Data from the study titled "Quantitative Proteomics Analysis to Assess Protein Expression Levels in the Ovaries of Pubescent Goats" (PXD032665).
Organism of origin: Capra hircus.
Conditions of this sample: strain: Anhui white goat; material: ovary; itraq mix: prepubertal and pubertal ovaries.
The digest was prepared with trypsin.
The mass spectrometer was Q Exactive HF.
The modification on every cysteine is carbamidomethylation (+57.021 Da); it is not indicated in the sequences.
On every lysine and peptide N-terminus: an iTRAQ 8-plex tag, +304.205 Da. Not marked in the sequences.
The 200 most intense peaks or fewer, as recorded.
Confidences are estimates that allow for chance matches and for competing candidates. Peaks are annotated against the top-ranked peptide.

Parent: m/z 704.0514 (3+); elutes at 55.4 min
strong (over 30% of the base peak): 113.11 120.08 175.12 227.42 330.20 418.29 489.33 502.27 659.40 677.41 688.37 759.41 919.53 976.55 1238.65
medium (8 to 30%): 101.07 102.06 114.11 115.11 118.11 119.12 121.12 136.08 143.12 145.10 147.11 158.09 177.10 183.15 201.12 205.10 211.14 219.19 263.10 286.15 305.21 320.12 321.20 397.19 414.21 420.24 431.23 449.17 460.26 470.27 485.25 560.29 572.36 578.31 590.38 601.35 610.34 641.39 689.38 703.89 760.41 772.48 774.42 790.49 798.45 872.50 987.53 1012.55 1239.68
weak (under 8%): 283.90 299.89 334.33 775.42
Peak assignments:
y1 +R 175.12
y3 +QQ 431.23
y4 +A 502.27
y5 +V 601.35
y6 +S 688.37
y7 +A 759.41
y8 +I 872.50
y9 +D 987.53
b1 +L 418.29
b2 +A 489.33
b3 +T 590.38
b4 +S 677.41
b5 +L 790.49
b6 +E 919.53
b7 +G 976.55
b9 +FD 1238.65
y1-NH3 158.09
y2-NH3 286.15
y3-NH3 414.21
y4-NH3 485.25
b3-H2O 572.36
b4-H2O 659.40
b5-H2O 772.48
GF-CO internal 177.10
SL internal 201.12
GF internal 205.10
FD internal 263.10
GFD internal 320.12
immonium Q 101.07
immonium E 102.06
tag ion 305.21
reporter ion 113.11
reporter ion 114.11
reporter ion 115.11
reporter ion 118.11
reporter ion 119.12
reporter ion 121.12
y6 isotope 689.38
y7 isotope 760.41
Match: LATSLEGFDIASVAQQR - almost certain
Chemical formula: C85[13C]7H152N25[15N]O30
Theoretical neutral mass: 2109.1373 Da
Mass error: -2.3 ppm
Intensity explained: 70%
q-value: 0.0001
Observed mass: 2109.132 Da
Order not shown by the fragments: none